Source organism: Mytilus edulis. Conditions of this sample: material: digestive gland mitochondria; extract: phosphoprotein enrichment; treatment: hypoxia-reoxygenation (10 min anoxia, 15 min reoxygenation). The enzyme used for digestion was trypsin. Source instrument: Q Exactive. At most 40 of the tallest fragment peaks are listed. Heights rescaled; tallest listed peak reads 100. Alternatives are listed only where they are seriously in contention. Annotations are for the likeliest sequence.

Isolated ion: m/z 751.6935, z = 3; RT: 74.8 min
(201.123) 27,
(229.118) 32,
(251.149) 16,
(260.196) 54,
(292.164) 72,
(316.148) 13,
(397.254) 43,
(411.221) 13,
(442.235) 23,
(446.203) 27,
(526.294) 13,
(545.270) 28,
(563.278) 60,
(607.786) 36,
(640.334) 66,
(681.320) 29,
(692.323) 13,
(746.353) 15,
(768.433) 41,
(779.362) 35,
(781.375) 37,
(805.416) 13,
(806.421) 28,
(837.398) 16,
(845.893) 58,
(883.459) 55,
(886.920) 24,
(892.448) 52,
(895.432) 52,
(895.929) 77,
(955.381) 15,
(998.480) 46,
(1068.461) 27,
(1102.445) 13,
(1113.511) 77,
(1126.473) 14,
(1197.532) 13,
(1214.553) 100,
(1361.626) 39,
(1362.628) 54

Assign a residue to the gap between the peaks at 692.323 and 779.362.
Delta = 87.039; match: serine (S) (residue mass 87.032).

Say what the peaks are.
y10 = 1214.553, y9 = 1113.511, y15 2+ isotope = 895.929, int. YK = 292.164, y5 = 640.334, b5 = 563.278, y14 2+ = 845.893, y7 = 883.459, y11 isotope = 1362.628, y2 = 260.196, b8 = 892.448, y15 2+ = 895.432, y8 = 998.480, y3 = 397.254, y6 = 768.433, y11 = 1361.626, y13 2+ = 781.375, y10 2+ = 607.786, b7 = 779.362, int. VE = 229.118, y11 2+ = 681.320, b5-H2O = 545.270, int. SL = 201.123, b4-H2O = 446.203, y15-NH3 2+ = 886.920, y7 2+ = 442.235, y14-NH3 2+ = 837.398, int. HL = 251.149, y10-NH3 = 1197.532, b6 = 692.323, y4 = 526.294, int. VES = 316.148

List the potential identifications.
GDYKVESLFTDDDKNEHLK, almost certain